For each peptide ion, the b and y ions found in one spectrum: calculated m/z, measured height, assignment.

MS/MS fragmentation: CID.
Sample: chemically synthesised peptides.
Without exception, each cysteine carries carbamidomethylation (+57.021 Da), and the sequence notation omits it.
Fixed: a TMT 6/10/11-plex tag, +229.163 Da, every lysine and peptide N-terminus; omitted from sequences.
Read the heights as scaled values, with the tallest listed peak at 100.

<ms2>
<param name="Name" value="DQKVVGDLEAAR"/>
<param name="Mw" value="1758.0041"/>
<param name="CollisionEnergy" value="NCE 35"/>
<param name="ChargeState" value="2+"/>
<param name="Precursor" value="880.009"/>
<moz>317.1932 345.1971 446.2358 559.3198 600.8531 643.8851 657.3951 674.3468 707.9144 721.9164 731.3682 757.4349 792.9535 830.5136 929.5820 1028.6505 1085.6719 1200.6989 1286.7629 1313.7830 1414.8215 1442.8256 1513.8627 1584.8998</moz>
<h>10 5 2 73 20 3 3 2 100 8 9 7 14 12 11 9 1 70 2 3 7 10 3 7</h>
<assignment>"y3" "b1" "y4" "y5" "b7^2" "y10^2" "b8^2" "y6" "y11^2" "b9^2" "y7" "b10^2" "b11^2" "b3" "b4" "b5" "b6" "b7" "y10" "b8" "y11" "b9" "b10" "b11"</assignment>
</ms2>

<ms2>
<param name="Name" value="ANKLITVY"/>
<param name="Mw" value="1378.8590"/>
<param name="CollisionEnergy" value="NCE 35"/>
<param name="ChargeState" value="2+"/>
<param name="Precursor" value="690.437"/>
<moz>301.2073 415.2502 443.2997 499.8418 550.3656 599.8998 608.3654 772.5081 885.5922 965.6233 998.6763 1079.6663 1099.7240</moz>
<h>2 1 36 63 100 68 7 2 3 1 6 3 2</h>
<assignment>"b1" "b2" "b4^2" "b5^2" "b6^2" "b7^2" "y5" "b3" "b4" "y6" "b5" "y7" "b6"</assignment>
</ms2>

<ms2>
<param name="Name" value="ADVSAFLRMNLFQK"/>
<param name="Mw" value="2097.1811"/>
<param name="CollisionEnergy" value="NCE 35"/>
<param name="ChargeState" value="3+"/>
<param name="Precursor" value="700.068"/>
<moz>301.2073 326.2050 376.2757 416.2343 504.3343 505.2887 515.3027 545.3163 583.3393 602.3347 610.8366 639.8813 651.4027 667.8580 673.3718 713.4155 724.4001 748.9341 764.4868 792.4501 797.9343 820.4402 841.9843 861.9636 878.5297 899.4978 933.5243 1009.5702</moz>
<h>6 1 49 42 20 6 11 19 7 12 14 10 37 30 27 5 6 7 15 27 8 21 100 19 17 24 9 10</h>
<assignment>"b1" "y3^2" "y1" "b2" "y2" "y6^2" "b3" "b8^2" "y7^2" "b4" "b9^2" "y8^2" "y3" "b10^2" "b5" "y9^2" "b11^2" "y10^2" "y4" "y11^2" "b12^2" "b6" "y12^2" "b13^2" "y5" "y13^2" "b7" "y6"</assignment>
</ms2>

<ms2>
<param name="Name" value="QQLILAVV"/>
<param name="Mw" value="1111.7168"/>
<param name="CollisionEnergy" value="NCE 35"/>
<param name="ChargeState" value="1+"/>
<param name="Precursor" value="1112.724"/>
<moz>358.2288 486.2874 599.3714 712.4555 825.5396 896.5767 995.6451</moz>
<h>2 6 16 33 42 74 100</h>
<assignment>"b1" "b2" "b3" "b4" "b5" "b6" "b7"</assignment>
</ms2>

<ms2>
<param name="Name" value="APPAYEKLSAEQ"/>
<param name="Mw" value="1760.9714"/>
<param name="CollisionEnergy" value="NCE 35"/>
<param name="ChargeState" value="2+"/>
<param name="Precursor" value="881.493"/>
<moz>301.2073 566.3500 608.3605 664.9026 682.8666 708.4186 729.4133 731.3930 743.9371 808.4584 858.4559 904.5301 1033.5728 1196.6360 1267.6731 1364.7260 1461.7787</moz>
<h>11 2 3 8 4 9 4 100 11 41 5 5 3 3 2 3 24</h>
<assignment>"b1" "b4" "b7^2" "b8^2" "y10^2" "b9^2" "b5" "y11^2" "b10^2" "b11^2" "b6" "y6" "y7" "y8" "y9" "y10" "y11"</assignment>
</ms2>

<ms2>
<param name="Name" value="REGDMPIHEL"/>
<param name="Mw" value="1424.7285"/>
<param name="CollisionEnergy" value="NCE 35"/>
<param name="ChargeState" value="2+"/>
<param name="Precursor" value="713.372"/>
<moz>261.1445 386.2713 398.2034 409.7050 458.2314 511.2875 514.7734 515.3139 520.7395 572.3354 583.3029 608.3402 647.8242 687.3623 739.3807 818.4028 911.4291 915.4556 1028.5397 1040.4717 1165.5985</moz>
<h>1 3 18 3 4 5 6 8 3 3 83 19 100 80 38 17 2 1 36 3 3</h>
<assignment>"y2" "b1" "y3" "b5^2" "b6^2" "y4" "b7^2" "b2" "y9^2" "b3" "b8^2" "y5" "b9^2" "b4" "y6" "b5" "y8" "b6" "b7" "y9" "b8"</assignment>
</ms2>

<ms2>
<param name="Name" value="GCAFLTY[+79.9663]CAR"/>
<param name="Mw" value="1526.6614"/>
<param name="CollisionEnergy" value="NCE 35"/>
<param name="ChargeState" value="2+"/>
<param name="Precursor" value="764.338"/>
<moz>246.1561 287.1917 375.6357 406.1867 447.2223 518.2595 621.2458 649.2164 665.3278 750.2640 778.4119 863.3481 879.4596 1010.4165 1081.4536 1122.4893 1241.4843 1282.5199 1353.5570</moz>
<h>6 15 2 9 36 47 2 30 100 58 77 63 48 61 39 15 8 14 37</h>
<assignment>"y2" "b1" "y5^2" "y3" "b2" "b3" "y9^2" "y4" "b4" "y5" "b5" "y6" "b6" "y7" "y8" "b7" "y9" "b8" "b9"</assignment>
</ms2>

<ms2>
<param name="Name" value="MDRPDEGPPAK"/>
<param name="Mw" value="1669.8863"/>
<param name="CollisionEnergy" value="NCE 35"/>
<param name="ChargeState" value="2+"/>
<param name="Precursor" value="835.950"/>
<moz>361.2107 376.2757 422.7129 447.3128 476.2376 487.2342 520.2847 544.3656 598.3353 612.7977 632.3387 641.4184 648.3162 655.8488 698.4398 729.3915 844.4185 942.5094 973.4611 1030.4825 1039.5621 1127.5353 1195.6632 1224.5880 1295.6251 1310.6902</moz>
<h>5 14 3 3 20 1 1 12 88 2 22 28 3 14 80 5 100 4 42 10 23 2 15 1 11 2</h>
<assignment>"b1" "y1" "b5^2" "y2" "b2" "b6^2" "y8^2" "y3" "y9^2" "b9^2" "b3" "y4" "b10^2" "y10^2" "y5" "b4" "b5" "y7" "b6" "b7" "y8" "b8" "y9" "b9" "b10" "y10"</assignment>
</ms2>

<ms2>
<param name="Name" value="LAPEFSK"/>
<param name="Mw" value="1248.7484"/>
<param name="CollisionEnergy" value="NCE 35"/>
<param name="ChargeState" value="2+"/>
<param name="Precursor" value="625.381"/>
<moz>343.2543 370.2130 376.2757 414.2914 418.7394 454.2580 463.3078 511.3441 610.3762 640.3867 739.4188 787.4551 836.4716 874.4872 907.5087</moz>
<h>65 1 8 74 2 2 13 1 23 14 5 5 100 4 49</h>
<assignment>"b1" "y4^2" "y1" "b2" "y5^2" "y6^2" "y2" "b3" "y3" "b4" "y4" "b5" "y5" "b6" "y6"</assignment>
</ms2>

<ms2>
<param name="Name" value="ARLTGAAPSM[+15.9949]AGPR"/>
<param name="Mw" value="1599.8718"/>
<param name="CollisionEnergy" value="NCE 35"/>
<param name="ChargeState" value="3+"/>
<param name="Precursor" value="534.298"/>
<moz>435.7716 457.3084 516.2505 665.3610 731.3505</moz>
<h>25 50 100 25 25</h>
<assignment>"b7^2" "b2" "y11^2" "b12^2" "y7"</assignment>
</ms2>

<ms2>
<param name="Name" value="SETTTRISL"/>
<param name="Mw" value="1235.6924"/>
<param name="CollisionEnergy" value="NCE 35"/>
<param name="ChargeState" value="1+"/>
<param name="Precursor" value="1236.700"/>
<moz>446.2448 488.3191 547.2925 589.3668 648.3402 690.4145 749.3879 791.4622 905.4890 920.5048 1018.5731 1105.6051</moz>
<h>16 8 19 14 23 8 28 100 55 8 14 21</h>
<assignment>"b2" "y4" "b3" "y5" "b4" "y6" "b5" "y7" "b6" "y8" "b7" "b8"</assignment>
</ms2>

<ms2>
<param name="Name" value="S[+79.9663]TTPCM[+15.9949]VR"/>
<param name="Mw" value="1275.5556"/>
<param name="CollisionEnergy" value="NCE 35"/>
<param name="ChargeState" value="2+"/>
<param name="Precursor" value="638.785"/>
<moz>274.1874 397.1686 421.2228 498.2162 581.2534 599.2639 678.3062 779.3539 856.3474 880.4016 1003.3828 1102.4512</moz>
<h>2 8 2 1 100 69 34 6 1 13 4 3</h>
<assignment>"y2" "b1" "y3" "b2" "y4" "b3" "y5" "y6" "b5" "y7" "b6" "b7"</assignment>
</ms2>